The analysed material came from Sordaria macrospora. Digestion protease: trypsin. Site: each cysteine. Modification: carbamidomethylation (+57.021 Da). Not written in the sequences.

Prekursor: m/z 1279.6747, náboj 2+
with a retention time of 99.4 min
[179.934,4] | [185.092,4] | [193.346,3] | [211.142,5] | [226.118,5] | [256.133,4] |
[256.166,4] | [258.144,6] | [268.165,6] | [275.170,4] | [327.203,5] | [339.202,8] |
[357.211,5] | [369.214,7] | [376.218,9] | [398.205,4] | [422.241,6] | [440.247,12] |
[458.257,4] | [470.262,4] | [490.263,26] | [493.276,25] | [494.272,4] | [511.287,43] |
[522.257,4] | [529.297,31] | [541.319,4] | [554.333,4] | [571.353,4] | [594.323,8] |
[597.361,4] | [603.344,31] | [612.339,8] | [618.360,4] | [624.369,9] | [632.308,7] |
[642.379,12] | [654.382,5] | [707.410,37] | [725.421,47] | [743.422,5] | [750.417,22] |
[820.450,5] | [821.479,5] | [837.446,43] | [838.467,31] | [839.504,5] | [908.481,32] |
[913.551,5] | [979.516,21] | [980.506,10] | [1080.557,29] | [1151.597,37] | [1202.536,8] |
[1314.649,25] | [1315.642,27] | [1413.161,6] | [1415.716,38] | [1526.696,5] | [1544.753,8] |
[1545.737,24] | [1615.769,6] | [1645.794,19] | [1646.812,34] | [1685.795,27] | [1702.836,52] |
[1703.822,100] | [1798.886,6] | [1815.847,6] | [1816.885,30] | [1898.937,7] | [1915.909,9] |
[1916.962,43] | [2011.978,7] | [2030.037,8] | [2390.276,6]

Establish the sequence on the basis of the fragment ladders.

The precursor has m/z 1279.6747 and charge 2+, which gives a neutral mass of 2557.335 Da.

From the C-terminus, the y series, with water plus one proton (19.018) as its origin:
y2 275.170: +256.152 = a gap (could be K + Q, in either order)
y3 376.218: +101.048 = T
y4 490.263: +114.045 = N
y5 603.344: +113.081 = L/I
y6 750.417: +147.073 = F
y7 837.446: +87.029 = S
y8 908.481: +71.035 = A
y9 979.516: +71.035 = A
y10 1080.557: +101.041 = T
y11 1151.597: +71.040 = A
y12 1314.649: +163.052 = Y
y13 1415.716: +101.067 = T
y14 1544.753: +129.037 = E
y15 1645.794: +101.041 = T
y? 1916.962: +271.168 = a gap, left open
y? 2030.037: +113.075 = L/I
Beyond the last y ion, up to the whole peptide (MH+): 528.31 = a gap, left open

b series, N-terminal end first, starting from the mass of a proton (1.007):
b? 256.166: +255.159 = a gap (could be R + V, in either order)
b? 357.211: +101.045 = T
b? 458.257: +101.046 = T
b? 529.297: +71.040 = A
b? 642.379: +113.082 = L/I
b? 743.422: +101.043 = T

The complement of y 1645.794 lies 170.13 from b 743.422: a gap, left open

Partial sequence: (255.159 Da)TTALT(170.13 Da)TETYATAASFLNT(256.152 Da). Leu and Ile weigh the same, so both are written L.

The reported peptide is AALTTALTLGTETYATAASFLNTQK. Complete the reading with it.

255.159 = AAL (calculated 255.158)
170.13 = LG (calculated 170.106)
256.152 = QK (calculated 256.154)
Its calculated mass is 2557.328 Da, and the precursor gives 2557.335.

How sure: confident
Interpreted peaks: 275.170 y2 | 376.218 y3 | 490.263 y4 | 603.344 y5 | 750.417 y6 | 837.446 y7 | 908.481 y8 | 979.516 y9 | 1080.557 y10 | 1151.597 y11 | 1314.649 y12 | 1415.716 y13 | 1544.753 y14 | 1645.794 y15 | 1702.836 y16 | 1916.962 y18 | 2030.037 y19 | 256.166 b3 | 357.211 b4 | 458.257 b5 | 529.297 b6 | 642.379 b7 | 743.422 b8 | 913.551 b10 | 258.144 y2-NH3 | 1685.795 y16-NH3 | 1798.886 y17-NH3 | 1898.937 y18-H2O | 339.202 b4-H2O | 440.247 b5-H2O | 511.287 b6-H2O | 624.369 b7-H2O | 725.421 b8-H2O | 1315.642 y12 isotope | 1646.812 y15 isotope